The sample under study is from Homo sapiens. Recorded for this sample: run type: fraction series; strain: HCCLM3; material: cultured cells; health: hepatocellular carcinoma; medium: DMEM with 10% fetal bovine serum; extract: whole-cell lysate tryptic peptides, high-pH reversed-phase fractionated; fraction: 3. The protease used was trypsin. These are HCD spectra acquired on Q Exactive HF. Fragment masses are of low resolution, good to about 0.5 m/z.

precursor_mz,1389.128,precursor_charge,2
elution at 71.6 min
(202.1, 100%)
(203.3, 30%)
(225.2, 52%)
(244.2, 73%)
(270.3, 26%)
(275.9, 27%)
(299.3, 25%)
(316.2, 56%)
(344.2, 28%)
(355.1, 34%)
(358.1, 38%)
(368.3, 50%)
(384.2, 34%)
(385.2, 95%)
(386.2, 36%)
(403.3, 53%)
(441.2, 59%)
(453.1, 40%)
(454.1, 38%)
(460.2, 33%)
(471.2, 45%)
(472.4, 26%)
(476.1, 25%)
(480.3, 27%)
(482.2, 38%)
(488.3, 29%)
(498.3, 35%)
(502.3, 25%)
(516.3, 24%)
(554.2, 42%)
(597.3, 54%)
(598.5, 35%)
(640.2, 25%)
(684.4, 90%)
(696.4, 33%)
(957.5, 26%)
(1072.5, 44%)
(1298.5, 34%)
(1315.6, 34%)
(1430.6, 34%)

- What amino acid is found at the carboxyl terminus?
  It is lysine (K).

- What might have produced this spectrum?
  NSNSLFTLDELIDQDDC[+57.0215]ISHSEPK [high, 99%]

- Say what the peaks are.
  202.1,b2
385.2,b4-H2O
684.4,y6
244.2,y2
316.2,b3
597.3,y5
403.3,b4
1072.5,y9
498.3,b5-H2O
1315.6,y11
1430.6,y12
460.2,y4
488.3,a5
957.5,y8
516.3,b5

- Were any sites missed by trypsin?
  No site was missed.